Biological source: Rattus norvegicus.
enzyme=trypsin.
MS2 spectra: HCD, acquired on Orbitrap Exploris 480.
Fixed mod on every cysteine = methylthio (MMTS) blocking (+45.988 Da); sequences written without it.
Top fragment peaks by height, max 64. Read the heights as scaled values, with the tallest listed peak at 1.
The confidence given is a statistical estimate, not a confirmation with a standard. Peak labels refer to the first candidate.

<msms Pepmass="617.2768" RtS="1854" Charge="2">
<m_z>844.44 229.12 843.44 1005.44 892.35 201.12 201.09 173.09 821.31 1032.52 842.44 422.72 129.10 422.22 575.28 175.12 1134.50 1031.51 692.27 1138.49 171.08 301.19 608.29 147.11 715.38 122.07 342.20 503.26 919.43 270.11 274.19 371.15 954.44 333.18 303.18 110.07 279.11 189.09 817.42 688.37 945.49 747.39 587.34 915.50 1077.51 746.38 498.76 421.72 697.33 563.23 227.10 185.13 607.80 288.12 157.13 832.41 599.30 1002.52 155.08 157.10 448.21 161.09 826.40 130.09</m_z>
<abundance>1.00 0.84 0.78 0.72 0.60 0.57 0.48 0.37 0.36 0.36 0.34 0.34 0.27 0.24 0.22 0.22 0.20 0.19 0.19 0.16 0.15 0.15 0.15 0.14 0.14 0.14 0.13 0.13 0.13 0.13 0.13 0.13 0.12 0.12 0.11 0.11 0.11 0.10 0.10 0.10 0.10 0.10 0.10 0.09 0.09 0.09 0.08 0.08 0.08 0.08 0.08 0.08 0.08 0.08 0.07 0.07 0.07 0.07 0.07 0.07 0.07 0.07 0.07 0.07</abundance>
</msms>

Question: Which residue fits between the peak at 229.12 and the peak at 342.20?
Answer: That is a gap of 113.08, so it matches leucine or isoleucine (L/I) (residue mass 113.08).

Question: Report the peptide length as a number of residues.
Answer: Residue count: 11.

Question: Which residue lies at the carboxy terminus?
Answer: K, that is, lysine.

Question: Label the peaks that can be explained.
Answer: y1+ at 147.11 | y3+ at 333.18 | y4+ at 448.21 | y5+ at 563.23 | y6+ at 692.27 | y7+ at 821.31 | y8+ at 892.35 | y9+ at 1005.44 | b2+ at 229.12 | b3+ at 342.20 | y1-H2O+ at 129.10 | y1-NH3+ at 130.09 | a2+ at 201.12

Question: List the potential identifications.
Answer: VELAEEDDGEK (0.99)

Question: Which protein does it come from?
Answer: Serine/threonine-protein kinase WNK4 (Wnk4, Q7TPK6), residues 437 to 447; number of other genes with the same peptide: 3.

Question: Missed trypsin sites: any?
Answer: There are none.

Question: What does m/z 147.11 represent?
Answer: You are looking at y1+ at m/z 147.11, which corresponds to the last residue (K), charge 1+.

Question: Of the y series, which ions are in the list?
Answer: y1, y3, y4, y5, y6, y7, y8 and y9.